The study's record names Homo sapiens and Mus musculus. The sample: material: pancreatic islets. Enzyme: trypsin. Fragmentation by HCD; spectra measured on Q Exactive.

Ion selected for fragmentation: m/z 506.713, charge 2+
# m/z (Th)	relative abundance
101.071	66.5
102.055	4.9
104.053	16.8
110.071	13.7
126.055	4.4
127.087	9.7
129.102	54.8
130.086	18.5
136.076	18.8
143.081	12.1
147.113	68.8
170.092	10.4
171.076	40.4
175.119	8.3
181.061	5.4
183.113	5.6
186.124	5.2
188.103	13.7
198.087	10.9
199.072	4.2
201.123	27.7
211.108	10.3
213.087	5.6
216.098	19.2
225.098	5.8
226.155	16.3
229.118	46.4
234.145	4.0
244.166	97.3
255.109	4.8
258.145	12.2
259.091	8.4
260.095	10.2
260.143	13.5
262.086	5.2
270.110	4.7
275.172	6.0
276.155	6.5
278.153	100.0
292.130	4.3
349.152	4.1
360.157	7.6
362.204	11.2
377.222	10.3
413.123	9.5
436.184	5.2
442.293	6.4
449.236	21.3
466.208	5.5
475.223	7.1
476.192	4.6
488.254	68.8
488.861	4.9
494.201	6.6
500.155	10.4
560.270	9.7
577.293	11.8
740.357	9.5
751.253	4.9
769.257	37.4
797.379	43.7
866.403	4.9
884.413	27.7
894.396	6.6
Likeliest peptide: GPDSHC(cam)DPK, probability 0.99
PTMs: carbamidomethylation on C6
Formula: C40H61N13O16S
Calculated monoisotopic mass: 1011.4080 Da
Bond coverage: 4 of 8
Source protein: Proton-coupled zinc antiporter SLC30A2 (SLC30A2, Q9BRI3)
Position in protein: 58-66
Taxon: Homo sapiens
Neutral mass: 1011.411 Da
Order not fixed by the main ion series: G1-D3, S4-H5, C6-D7
Marked peaks: 147.113 (y1), 244.166 (y2), 270.110 (b3), 494.201 (b5), 769.257 (b7), 129.102 (y1-H2O), 130.086 (y1-NH3), 226.155 (y2-H2O), 476.192 (b5-H2O), 751.253 (b7-H2O), 127.087 (a2), 466.208 (a5), 413.123 (int. HC(cam)D), 500.155 (int. DSHC(cam)), 110.071 (imm(H))